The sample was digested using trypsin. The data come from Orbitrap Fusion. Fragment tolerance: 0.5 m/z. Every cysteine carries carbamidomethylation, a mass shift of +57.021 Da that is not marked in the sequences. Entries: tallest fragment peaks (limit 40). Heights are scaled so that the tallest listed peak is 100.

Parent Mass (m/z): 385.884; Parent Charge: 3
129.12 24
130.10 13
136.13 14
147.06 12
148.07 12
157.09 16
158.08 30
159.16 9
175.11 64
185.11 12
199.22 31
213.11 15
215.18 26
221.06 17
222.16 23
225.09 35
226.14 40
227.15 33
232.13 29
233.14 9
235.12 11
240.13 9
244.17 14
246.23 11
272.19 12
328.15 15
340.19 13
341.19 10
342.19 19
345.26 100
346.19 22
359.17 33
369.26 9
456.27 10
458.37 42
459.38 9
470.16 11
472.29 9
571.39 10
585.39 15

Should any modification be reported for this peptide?
No modification to report.

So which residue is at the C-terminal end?
It is arginine (R).

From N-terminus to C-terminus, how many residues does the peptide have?
Its length is 10 residues.

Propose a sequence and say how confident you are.
DKDPELIIGR (99%)

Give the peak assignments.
{"y1-H2O+": 157.09, "y1-NH3+": 158.08, "y1+": 175.11, "y2-NH3+": 215.18, "b2-H2O+": 226.14, "y2+": 232.13, "b2+": 244.17, "y3+": 345.26, "b3+": 359.17, "b4+": 456.27, "y4+": 458.37, "y4+ iso1": 459.38, "y5+": 571.39}